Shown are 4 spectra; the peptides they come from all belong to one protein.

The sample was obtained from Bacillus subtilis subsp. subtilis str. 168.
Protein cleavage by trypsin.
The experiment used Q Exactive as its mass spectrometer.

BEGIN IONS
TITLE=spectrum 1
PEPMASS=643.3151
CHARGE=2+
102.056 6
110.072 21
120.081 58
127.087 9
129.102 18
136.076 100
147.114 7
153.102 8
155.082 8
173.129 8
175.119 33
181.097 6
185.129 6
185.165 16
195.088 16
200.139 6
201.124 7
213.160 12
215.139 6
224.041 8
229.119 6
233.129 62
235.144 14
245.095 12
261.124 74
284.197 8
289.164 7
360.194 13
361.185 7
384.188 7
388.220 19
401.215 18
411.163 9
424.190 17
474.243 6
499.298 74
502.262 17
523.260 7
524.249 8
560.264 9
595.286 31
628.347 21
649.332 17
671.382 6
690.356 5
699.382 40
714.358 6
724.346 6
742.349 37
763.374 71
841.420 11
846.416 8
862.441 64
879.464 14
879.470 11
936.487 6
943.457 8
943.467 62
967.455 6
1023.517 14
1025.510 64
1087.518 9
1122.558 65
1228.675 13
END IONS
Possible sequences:
1. YPYVNFTPER, firm, 99%
Annotated peaks: {"175.12": "y1", "401.22": "y3", "502.26": "y4", "649.33": "y5", "763.37": "y6", "862.44": "y7", "1025.51": "y8", "1122.56": "y9", "261.12": "b2", "424.19": "b3", "523.26": "b4", "384.19": "y3-NH3", "233.13": "a2", "360.19": "internal PYV", "361.19": "internal VNF", "524.25": "internal YVNF", "102.06": "Imm-E", "120.08": "Imm-F", "136.08": "Imm-Y"}

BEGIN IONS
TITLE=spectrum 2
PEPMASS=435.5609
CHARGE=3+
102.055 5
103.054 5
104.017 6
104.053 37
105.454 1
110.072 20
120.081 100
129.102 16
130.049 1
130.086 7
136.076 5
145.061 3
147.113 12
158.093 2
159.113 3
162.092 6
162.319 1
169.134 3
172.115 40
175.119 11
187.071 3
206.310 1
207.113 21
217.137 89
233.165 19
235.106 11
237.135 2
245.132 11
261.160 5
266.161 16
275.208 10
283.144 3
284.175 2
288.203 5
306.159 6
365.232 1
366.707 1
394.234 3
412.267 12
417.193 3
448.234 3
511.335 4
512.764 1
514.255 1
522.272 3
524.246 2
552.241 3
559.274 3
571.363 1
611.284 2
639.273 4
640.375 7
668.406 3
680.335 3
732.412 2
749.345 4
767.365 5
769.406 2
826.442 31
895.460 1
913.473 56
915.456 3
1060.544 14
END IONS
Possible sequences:
1. MLFSGEEVHKK, firm, 99%
Annotated peaks: {"147.11": "y1", "275.21": "y2", "412.27": "y3", "511.34": "y4", "640.38": "y5", "826.44": "y7", "913.47": "y8", "1060.54": "y9", "245.13": "b2", "129.10": "y1-H2O", "130.09": "y1-NH3", "895.46": "y8-H2O", "448.23": "y8-H2O 2+", "217.14": "a2", "145.06": "internal SG", "187.07": "internal GE", "207.11": "internal FS-CO", "233.17": "internal LF-CO", "235.11": "internal FS", "237.14": "internal VH", "261.16": "internal LF", "266.16": "internal HK", "365.23": "internal VHK", "102.06": "Imm-E", "104.05": "Imm-M", "110.07": "Imm-H", "120.08": "Imm-F"}

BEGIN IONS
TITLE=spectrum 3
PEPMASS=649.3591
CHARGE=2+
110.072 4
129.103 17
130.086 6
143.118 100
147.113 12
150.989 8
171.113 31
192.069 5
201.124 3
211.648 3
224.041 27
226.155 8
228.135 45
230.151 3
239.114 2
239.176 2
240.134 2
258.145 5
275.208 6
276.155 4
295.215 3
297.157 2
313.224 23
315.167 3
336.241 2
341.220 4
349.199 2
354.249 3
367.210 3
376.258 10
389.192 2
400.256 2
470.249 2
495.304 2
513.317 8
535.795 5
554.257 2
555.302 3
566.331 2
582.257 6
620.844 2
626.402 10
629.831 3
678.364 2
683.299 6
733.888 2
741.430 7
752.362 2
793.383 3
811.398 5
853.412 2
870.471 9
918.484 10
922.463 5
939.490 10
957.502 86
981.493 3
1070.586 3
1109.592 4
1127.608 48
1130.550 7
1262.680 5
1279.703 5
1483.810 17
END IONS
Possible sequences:
1. GLGISEDLHTKK, firm, 99%
Annotated peaks: {"147.11": "y1", "275.21": "y2", "376.26": "y3", "513.32": "y4", "626.40": "y5", "741.43": "y6", "870.47": "y7", "957.50": "y8", "1070.59": "y9", "535.80": "y9 2+", "1127.61": "y10", "620.84": "y11 2+", "171.11": "b2", "228.14": "b3", "341.22": "b4", "922.46": "b9", "129.10": "y1-H2O", "130.09": "y1-NH3", "495.30": "y4-H2O", "939.49": "y8-H2O", "470.25": "y8-H2O 2+", "1109.59": "y10-H2O", "555.30": "y10-H2O 2+", "143.12": "a2", "313.22": "a4", "201.12": "internal IS", "230.15": "internal TK", "239.11": "internal HT", "240.13": "internal GIS-H2O", "258.15": "internal GIS", "349.20": "internal HTK-H2O", "367.21": "internal HTK", "110.07": "Imm-H"}

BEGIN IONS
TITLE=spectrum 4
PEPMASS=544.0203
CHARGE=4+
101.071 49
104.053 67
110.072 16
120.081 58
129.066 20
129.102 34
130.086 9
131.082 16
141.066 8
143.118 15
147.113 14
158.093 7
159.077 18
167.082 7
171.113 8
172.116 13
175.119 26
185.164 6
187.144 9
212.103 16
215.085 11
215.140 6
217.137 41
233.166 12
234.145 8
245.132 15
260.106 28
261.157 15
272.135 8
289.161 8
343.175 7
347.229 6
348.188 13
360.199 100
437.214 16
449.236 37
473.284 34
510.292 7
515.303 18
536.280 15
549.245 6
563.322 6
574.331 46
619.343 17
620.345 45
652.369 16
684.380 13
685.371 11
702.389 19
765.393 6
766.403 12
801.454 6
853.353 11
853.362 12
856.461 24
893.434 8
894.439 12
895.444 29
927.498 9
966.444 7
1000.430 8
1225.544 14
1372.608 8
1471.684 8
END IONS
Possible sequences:
1. GAMLFTSHDHQFVQTIANR, firm, 99%
Annotated peaks: {"175.12": "y1", "289.16": "y2", "360.20": "y3", "473.28": "y4", "574.33": "y5", "702.39": "y6", "801.45": "y7", "129.07": "b2", "260.11": "b3", "549.25": "b10 2+", "1225.54": "b11", "1372.61": "b12", "1471.68": "b13", "158.09": "y1-NH3", "272.14": "y2-NH3", "343.18": "y3-NH3", "684.38": "y6-H2O", "101.07": "a2", "187.14": "internal TI-CO", "215.14": "internal TI", "217.14": "internal ML-CO", "245.13": "internal ML", "104.05": "Imm-M", "110.07": "Imm-H", "120.08": "Imm-F"}

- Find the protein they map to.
  Uncharacterized ABC transporter ATP-binding protein YkpA (ykpA, O31716).

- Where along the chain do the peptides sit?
  GLGISEDLHTKK (141-152), YPYVNFTPER (304-313), MLFSGEEVHKK (426-436), GAMLFTSHDHQFVQTIANR (487-505).

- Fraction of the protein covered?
  10% (52 of 540 residues).